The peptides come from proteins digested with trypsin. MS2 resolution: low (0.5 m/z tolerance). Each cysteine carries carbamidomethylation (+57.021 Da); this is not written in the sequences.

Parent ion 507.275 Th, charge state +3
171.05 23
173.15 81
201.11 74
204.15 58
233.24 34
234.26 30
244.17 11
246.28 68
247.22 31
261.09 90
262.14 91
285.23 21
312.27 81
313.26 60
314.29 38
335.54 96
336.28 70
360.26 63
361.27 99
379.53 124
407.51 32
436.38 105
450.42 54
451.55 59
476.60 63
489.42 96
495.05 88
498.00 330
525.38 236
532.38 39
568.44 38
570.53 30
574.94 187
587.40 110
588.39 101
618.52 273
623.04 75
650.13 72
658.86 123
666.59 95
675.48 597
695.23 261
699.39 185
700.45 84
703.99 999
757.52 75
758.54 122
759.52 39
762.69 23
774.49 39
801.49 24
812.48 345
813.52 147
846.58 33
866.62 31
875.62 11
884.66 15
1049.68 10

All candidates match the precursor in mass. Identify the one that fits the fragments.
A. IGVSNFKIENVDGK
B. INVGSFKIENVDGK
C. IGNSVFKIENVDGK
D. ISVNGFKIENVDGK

Pick C, IGNSVFKIENVDGK.

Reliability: very high
Peak assignments: 171.05 is b2, 204.15 is y2, 285.23 is b3, 495.05 is b9++, 525.38 is y9++, 532.38 is y5, 574.94 is y10++, 618.52 is y11++ or b6, 658.86 is b12++, 666.59 is y12-H2O++, 675.48 is y12++, 703.99 is y13++, 774.49 is y7, 1049.68 is y9